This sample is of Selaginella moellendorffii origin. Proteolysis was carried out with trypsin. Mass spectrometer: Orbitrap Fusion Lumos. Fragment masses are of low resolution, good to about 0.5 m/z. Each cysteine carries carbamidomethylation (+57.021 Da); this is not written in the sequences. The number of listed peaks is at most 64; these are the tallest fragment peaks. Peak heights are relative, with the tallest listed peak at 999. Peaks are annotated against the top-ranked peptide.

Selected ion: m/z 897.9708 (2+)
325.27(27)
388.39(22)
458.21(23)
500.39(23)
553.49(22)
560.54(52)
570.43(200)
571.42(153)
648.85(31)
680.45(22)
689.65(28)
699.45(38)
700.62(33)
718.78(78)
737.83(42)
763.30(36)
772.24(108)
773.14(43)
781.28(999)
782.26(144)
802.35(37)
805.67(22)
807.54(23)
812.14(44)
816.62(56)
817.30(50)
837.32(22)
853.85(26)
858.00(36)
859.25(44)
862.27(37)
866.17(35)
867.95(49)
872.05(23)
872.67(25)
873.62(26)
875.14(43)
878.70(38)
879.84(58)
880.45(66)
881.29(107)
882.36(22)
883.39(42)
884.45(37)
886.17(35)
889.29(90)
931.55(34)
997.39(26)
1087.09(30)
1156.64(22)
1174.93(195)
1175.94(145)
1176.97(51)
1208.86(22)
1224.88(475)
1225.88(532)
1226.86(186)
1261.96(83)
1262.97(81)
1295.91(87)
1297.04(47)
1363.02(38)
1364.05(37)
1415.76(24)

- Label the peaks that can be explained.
  y3+ +IKK = 388.39 | y5+ +GD = 560.54 | y6+ +E = 689.65 | y10+ = 1174.93 | y11+ +S = 1261.96 | y12+ +T = 1363.02 | y14++ +PT = 781.28 | y14-H2O++ = 772.24 | precursor-H2O++ = 889.29 | y10+ 13C = 1175.94 | y11+ 13C = 1262.97 | y12+ 13C = 1364.05

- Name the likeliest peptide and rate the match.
  YAPTTSPFQIEGDIKK [99%]

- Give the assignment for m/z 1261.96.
  It is y11+ at m/z 1261.96: the last 11 residues (SPFQIEGDIKK), charge 1+.

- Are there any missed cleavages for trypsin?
  1 (after K15).

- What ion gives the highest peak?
  The identity of the m/z 781.28 peak is y14++: the last 14 residues (PTTSPFQIEGDIKK), charge 2+.